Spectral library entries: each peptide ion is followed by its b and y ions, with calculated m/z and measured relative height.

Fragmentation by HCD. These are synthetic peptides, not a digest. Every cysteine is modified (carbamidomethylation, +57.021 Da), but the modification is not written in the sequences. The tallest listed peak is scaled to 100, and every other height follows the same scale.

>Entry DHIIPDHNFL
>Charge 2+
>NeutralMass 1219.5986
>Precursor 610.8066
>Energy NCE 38
253.093 100 = b2
279.170 2 = y2
366.177 44 = b3
414.704 7 = b7(2+)
471.725 3 = b8(2+)
479.261 10 = b4
530.272 4 = y4
576.314 3 = b5
691.341 8 = b6
742.352 6 = y6
855.436 2 = y7

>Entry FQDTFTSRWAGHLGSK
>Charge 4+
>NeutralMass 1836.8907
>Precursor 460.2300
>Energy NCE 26
147.113 8 = y1
271.158 6 = y5(2+)
276.134 26 = b2
291.166 12 = y3
299.669 2 = y6(2+)
391.161 2 = b3
400.548 3 = y11(3+)
404.250 15 = y4
449.570 17 = y12(3+)
483.253 11 = y13(3+)
506.278 3 = y9(2+)
521.595 27 = y14(3+)
541.309 3 = y5
549.794 28 = y10(2+)
564.281 6 = y15(3+)
598.331 10 = y6
600.318 100 = y11(2+)
669.368 5 = y7
673.852 100 = y12(2+)
717.831 5 = b12(2+)
724.376 13 = y13(2+)
781.889 5 = y14(2+)

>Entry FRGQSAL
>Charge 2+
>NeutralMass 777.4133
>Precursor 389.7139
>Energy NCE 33
132.102 97 = y1
203.139 12 = y2
245.132 7 = b4(2+)
288.648 4 = b5(2+)
304.177 16 = b2
361.198 14 = b3
489.257 33 = b4
576.289 100 = b5
631.352 3 = y6
647.326 75 = b6

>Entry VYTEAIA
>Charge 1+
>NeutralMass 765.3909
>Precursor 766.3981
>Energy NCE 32
203.139 25 = y2
263.139 100 = b2
274.176 9 = y3
364.187 55 = b3
403.219 3 = y4
493.229 27 = b4
564.266 72 = b5
677.350 9 = b6

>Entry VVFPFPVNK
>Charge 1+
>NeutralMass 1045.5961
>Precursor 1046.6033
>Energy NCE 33
147.113 1 = y1
199.144 10 = b2
261.156 26 = y2
346.213 7 = b3
360.224 3 = y3
443.265 8 = b4
457.277 100 = y4
590.334 3 = b5
604.345 10 = y5
687.386 4 = b6
701.398 49 = y6
786.455 1 = b7
848.466 22 = y7
947.535 1 = y8

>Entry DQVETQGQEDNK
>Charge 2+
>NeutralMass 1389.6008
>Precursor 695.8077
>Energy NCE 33
147.113 4 = y1
244.093 100 = b2
261.156 12 = y2
343.161 16 = b3
376.183 7 = y3
472.204 6 = b4
505.225 9 = y4
573.251 3 = b5
574.265 2 = y10(2+)
633.284 4 = y5
690.305 28 = y6
818.364 10 = y7
919.412 35 = y8
1048.454 42 = y9
1147.523 33 = y10

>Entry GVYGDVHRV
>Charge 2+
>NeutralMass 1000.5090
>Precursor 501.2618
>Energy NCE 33
118.086 2 = y1
157.097 16 = b2
255.661 5 = y4(2+)
274.187 12 = y2
313.174 6 = y5(2+)
320.160 2 = b3
341.685 17 = y6(2+)
364.672 3 = b7(2+)
411.246 30 = y3
423.217 45 = y7(2+)
472.751 3 = y8(2+)
510.315 39 = y4
625.342 22 = y5
682.363 100 = y6
728.336 4 = b7
845.426 92 = y7

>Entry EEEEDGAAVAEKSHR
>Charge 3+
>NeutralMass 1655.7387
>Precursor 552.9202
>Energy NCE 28
175.119 7 = y1
259.092 27 = b2
264.156 1 = y4(2+)
312.178 2 = y2
328.677 2 = y5(2+)
364.196 15 = y6(2+)
388.135 2 = b3
399.210 7 = y3
413.730 13 = y7(2+)
449.249 31 = y8(2+)
484.767 12 = y9(2+)
513.278 85 = y10(2+)
527.305 5 = y4
570.791 100 = y11(2+)
635.313 60 = y12(2+)
656.347 6 = y5
699.834 50 = y13(2+)
727.385 14 = y6
764.355 3 = y14(2+)
826.453 5 = y7
897.490 3 = y8

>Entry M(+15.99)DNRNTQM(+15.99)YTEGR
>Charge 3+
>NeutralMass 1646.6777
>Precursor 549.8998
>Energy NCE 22
232.140 17 = y2
263.070 10 = b2
313.151 6 = y5(2+)
361.183 17 = y3
374.656 23 = b6(2+)
386.668 27 = y6(2+)
438.685 83 = b7(2+)
450.698 17 = y7(2+)
462.231 54 = y4
501.221 21 = y8(2+)
512.203 96 = b8(2+)
533.214 6 = b4
593.734 15 = b9(2+)
625.294 96 = y5
636.294 6 = y10(2+)
644.258 15 = b10(2+)
647.257 10 = b5
693.315 23 = y11(2+)
748.304 21 = b6
750.828 19 = y12(2+)
772.329 100 = y6
876.363 21 = b7
900.388 8 = y7
1023.398 4 = b8

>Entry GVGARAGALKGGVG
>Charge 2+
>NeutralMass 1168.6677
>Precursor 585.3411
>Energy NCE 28
157.097 13 = b2
175.108 7 = y2
214.119 23 = b3
232.129 2 = y3
285.156 3 = b4
289.151 11 = y4
417.246 24 = y5
441.257 21 = b5
469.780 50 = b11(2+)
478.785 2 = y11(2+)
498.291 69 = b12(2+)
507.296 17 = y12(2+)
512.294 4 = b6
530.330 4 = y6
547.825 100 = b13(2+)
556.830 6 = y13(2+)
569.315 7 = b7
640.353 22 = b8
658.388 4 = y8
729.425 5 = y9
753.437 94 = b9
881.532 45 = b10
885.526 3 = y10
938.553 20 = b11
995.574 4 = b12
1013.585 9 = y12

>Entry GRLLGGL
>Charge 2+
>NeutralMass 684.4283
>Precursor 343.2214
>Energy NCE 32
132.102 81 = y1
189.123 33 = y2
214.130 38 = b2
246.145 4 = y3
327.214 23 = b3
440.298 21 = b4
497.319 41 = b5
554.341 100 = b6

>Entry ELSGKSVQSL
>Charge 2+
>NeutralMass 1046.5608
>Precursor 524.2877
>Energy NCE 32
132.102 55 = y1
219.134 100 = y2
243.134 21 = b2
330.166 7 = b3
347.193 8 = y3
446.261 1 = y4
515.282 4 = b5
533.293 2 = y5
602.314 4 = b6
661.388 5 = y6
701.383 12 = b7
718.409 16 = y7
805.441 66 = y8
829.441 6 = b8
916.473 2 = b9
918.525 2 = y9

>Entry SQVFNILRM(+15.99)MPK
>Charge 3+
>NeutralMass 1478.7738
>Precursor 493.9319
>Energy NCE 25
188.107 1 = y3(2+)
216.098 26 = b2
244.166 4 = y2
315.166 3 = b3
509.780 4 = y8(2+)
583.315 34 = y9(2+)
632.849 100 = y10(2+)
689.362 4 = b6
696.878 3 = y11(2+)